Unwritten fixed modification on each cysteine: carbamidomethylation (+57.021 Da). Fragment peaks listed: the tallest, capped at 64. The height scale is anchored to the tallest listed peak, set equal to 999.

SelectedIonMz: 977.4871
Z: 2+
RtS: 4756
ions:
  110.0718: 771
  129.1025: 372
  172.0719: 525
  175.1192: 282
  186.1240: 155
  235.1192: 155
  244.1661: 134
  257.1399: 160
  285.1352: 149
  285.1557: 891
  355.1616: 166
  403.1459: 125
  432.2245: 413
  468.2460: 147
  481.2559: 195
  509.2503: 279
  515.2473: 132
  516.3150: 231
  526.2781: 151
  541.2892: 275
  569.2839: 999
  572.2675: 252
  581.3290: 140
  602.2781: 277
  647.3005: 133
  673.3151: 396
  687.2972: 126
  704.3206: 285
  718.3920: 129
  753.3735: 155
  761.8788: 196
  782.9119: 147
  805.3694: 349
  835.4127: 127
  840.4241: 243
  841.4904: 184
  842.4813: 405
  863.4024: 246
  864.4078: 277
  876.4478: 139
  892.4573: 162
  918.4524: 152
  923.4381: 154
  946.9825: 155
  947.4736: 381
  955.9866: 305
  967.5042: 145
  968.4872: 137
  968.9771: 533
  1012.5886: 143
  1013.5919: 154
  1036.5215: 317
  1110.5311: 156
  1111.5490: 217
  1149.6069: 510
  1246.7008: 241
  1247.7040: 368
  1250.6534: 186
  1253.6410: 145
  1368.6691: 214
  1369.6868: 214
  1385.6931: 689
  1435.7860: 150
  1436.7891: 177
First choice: (+43.01)-QLFHPEQLITGKEDAAN (0.50); (+43.01)-QIFHPEQLITGKEDAAN (0.50)
Leucine and isoleucine cannot be told apart here.
Marked peaks, assuming the first: 110.0718 -> H immonium | 172.0719 -> b1 | 186.1240 -> GK internal | 235.1192 -> HP internal | 257.1399 -> FH-28 internal | 285.1352 -> FH internal | 285.1557 -> b2 | 355.1616 -> PEQ internal | 432.2245 -> b3 | 468.2460 -> PEQL internal | 541.2892 -> a4 | 569.2839 -> b4 | 581.3290 -> PEQLI internal | 647.3005 -> y6 | 687.2972 -> y7-17 | 704.3206 -> y7 | 718.3920 -> b12(2+) | 753.3735 -> y14-17(2+) | 761.8788 -> y14(2+) | 782.9119 -> b13(2+) | 805.3694 -> y8 | 835.4127 -> y15(2+) | 840.4241 -> b14(2+) | 918.4524 -> y9 | 923.4381 -> b7 | 968.4872 -> precursor-18(2+) | 968.9771 -> precursor-17(2+) | 1036.5215 -> b8 | 1149.6069 -> b9 | 1250.6534 -> b10 | 1368.6691 -> y13-17 | 1385.6931 -> y13

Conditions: The sample analysed here came from Homo sapiens. Precursors were fragmented using HCD.